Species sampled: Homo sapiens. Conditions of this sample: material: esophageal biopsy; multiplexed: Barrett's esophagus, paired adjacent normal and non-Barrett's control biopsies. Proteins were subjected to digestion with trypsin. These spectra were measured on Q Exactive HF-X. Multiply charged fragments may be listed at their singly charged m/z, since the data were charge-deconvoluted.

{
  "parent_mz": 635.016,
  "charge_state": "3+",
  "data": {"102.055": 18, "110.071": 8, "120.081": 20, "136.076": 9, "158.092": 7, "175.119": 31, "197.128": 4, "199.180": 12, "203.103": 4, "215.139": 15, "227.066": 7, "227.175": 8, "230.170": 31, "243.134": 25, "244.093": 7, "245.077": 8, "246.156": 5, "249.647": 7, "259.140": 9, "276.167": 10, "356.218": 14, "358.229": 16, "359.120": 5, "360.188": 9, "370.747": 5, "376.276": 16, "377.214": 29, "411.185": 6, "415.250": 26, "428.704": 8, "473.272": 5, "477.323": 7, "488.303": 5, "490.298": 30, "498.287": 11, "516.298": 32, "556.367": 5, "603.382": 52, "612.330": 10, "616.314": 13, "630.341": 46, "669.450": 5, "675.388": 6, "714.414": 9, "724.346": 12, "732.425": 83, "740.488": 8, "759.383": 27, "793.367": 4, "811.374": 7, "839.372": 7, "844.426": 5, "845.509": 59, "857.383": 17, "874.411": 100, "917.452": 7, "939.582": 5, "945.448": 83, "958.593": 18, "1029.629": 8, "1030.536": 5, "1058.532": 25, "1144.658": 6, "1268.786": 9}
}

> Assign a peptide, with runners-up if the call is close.
[TMT6plex]-GAGTNEDALIEILTTR (secure)

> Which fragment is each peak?
102.055 = E immonium | 158.092 = y(1)-NH3+ | 175.119 = y(1)+ | 197.128 = internal LT-H2O | 199.180 = internal LI-CO | 203.103 = internal TT | 215.139 = internal LT | 227.066 = internal ED-H2O | 227.175 = internal LI | 230.170 = whole tag | 243.134 = internal IE | 244.093 = internal NE | 245.077 = internal ED | 259.140 = y(2)-NH3+ | 276.167 = y(2)+ | 356.218 = internal LIE | 358.229 = b(2)+ | 359.120 = internal NED | 360.188 = y(3)-NH3+ | 377.214 = y(3)+ | 415.250 = b(3)+ | 473.272 = y(4)-NH3+ | 488.303 = a(4)+ | 490.298 = y(4)+ | 498.287 = b(4)-H2O+ | 516.298 = b(4)+ | 603.382 = y(5)+ | 612.330 = b(5)-H2O+ | 630.341 = b(5)+ | 714.414 = y(6)-H2O+ | 732.425 = y(6)+ | 759.383 = b(6)+ | 845.509 = y(7)+ | 857.383 = b(7)-NH3+ | 874.411 = b(7)+ | 917.452 = a(8)+ | 945.448 = b(8)+ | 958.593 = y(8)+ | 1029.629 = y(9)+ | 1030.536 = a(9)+ | 1058.532 = b(9)+ | 1144.658 = y(10)+